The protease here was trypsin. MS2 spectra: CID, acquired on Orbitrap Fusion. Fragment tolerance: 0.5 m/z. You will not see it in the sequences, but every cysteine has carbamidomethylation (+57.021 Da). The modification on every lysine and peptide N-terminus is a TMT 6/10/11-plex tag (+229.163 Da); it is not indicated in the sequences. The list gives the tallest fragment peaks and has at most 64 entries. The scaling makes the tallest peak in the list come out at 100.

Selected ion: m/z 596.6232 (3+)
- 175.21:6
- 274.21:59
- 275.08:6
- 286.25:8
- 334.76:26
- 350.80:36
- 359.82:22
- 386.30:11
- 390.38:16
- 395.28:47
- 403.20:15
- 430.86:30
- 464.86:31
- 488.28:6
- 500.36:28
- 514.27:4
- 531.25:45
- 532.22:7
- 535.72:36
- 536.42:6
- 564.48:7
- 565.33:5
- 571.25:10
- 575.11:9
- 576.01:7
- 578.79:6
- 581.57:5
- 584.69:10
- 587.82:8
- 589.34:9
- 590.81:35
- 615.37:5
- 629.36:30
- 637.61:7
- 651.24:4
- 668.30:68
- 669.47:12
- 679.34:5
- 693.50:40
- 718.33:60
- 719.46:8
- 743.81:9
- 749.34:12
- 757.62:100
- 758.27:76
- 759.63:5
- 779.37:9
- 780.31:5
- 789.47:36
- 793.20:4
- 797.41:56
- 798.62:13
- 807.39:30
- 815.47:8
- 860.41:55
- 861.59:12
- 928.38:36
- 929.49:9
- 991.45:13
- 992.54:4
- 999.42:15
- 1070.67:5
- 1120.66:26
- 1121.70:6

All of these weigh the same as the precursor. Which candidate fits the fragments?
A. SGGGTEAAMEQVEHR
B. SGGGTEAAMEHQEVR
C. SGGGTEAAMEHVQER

Answer: B

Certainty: 99%
Peak assignments: y1 = 175.21 | y2 = 274.21 | y3 = 403.20 | y4 = 531.25 | y5 = 668.30 | y5^2 = 334.76 | y6 = 797.41 | y7 = 928.38 | y7^2 = 464.86 | y8 = 999.42 | y8^2 = 500.36 | y9^2 = 535.72 | y12^2 = 679.34 | b4 = 488.28 | b5 = 589.34 | b6 = 718.33 | b6^2 = 359.82 | b7 = 789.47 | b7^2 = 395.28 | b8 = 860.41 | b8^2 = 430.86 | b9 = 991.45 | b11^2 = 629.36 | b12^2 = 693.50 | b13^2 = 757.62 | b14^2 = 807.39 | y4-NH3 = 514.27 | y6-H2O = 779.37 | b5-H2O = 571.25 | b7-H2O^2 = 386.30 | precursor-H2O^3 = 590.81 | y4+i = 532.22 | y5+i = 669.47 | b6+i = 719.46 | b8+i = 861.59 | y7+i = 929.49 | b9+i = 992.54